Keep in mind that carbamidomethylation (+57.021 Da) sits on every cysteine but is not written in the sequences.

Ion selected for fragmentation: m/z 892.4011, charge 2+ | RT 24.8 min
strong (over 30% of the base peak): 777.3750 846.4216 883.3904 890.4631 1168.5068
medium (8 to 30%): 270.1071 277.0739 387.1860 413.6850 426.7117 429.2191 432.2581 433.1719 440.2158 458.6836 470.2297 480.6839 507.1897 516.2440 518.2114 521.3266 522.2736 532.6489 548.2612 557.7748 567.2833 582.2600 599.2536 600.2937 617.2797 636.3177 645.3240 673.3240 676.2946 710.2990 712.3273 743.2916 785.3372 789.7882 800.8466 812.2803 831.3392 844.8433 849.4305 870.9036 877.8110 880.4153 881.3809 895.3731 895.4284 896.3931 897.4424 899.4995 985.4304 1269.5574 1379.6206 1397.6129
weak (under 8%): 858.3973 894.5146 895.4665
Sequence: GTEVQTEFDSEEERK (strong, 90%)
PTMs: none | Molecular formula: C73H114N20O32 | Monoisotopic mass: 1782.7908 Da | Precursor error: -1.8 ppm | Explained intensity: 20% | Cleavages seen: 5 of 14 | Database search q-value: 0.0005 | Measured neutral mass: 1782.788 Da
Peak annotations: 883.3904 (precursor-18^2), 777.3750 (y6), 1168.5068 (y9), 270.1071 (b3-18), 432.2581 (y3), 387.1860 (b4), 1269.5574 (y10), 1397.6129 (y11)

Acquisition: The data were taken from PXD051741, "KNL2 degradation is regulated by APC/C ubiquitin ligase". The analysed material came from Arabidopsis thaliana. Sample details: extract: IgG bead affinity purification, in-gel tryptic digest. Proteolysis: trypsin. Measurements were performed with maXis as the instrument.